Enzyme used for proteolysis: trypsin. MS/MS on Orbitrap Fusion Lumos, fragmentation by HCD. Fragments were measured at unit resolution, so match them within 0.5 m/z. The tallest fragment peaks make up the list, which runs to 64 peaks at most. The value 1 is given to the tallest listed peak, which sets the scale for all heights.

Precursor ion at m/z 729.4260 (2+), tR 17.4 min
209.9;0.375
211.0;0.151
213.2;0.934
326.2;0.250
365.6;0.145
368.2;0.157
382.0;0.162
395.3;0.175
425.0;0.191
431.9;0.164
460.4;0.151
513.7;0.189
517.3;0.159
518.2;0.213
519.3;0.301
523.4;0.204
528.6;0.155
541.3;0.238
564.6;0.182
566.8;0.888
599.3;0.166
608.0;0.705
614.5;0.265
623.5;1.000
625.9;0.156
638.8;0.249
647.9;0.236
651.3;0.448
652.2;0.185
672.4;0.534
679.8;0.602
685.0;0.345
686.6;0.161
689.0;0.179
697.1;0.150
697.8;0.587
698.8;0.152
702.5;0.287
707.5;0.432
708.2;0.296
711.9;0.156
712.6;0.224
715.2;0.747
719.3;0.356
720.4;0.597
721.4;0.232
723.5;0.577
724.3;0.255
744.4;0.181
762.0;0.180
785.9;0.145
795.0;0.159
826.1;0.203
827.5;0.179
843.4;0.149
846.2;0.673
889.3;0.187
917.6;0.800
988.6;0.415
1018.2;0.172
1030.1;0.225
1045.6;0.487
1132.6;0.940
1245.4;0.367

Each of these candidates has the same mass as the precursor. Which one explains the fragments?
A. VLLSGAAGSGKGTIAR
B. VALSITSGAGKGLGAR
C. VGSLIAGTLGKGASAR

A; VLLSGAAGSGKGTIAR. b and y ions matched: 17 for A, 3 for B and 6 for C.

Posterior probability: 0.99
Marked peaks:
| m/z | ion |
|---|---|
| 213.2 | b2 |
| 326.2 | b3 |
| 395.3 | b4-18 |
| 460.4 | y4 |
| 517.3 | y5 |
| 523.4 | b6-18 |
| 541.3 | b6 |
| 566.8 | y13^2 |
| 623.5 | y14^2 |
| 679.8 | y15^2 |
| 702.5 | y7 |
| 720.4 | precursor-18^2 |
| 917.6 | y10 |
| 988.6 | y11 |
| 1045.6 | y12 |
| 1132.6 | y13 |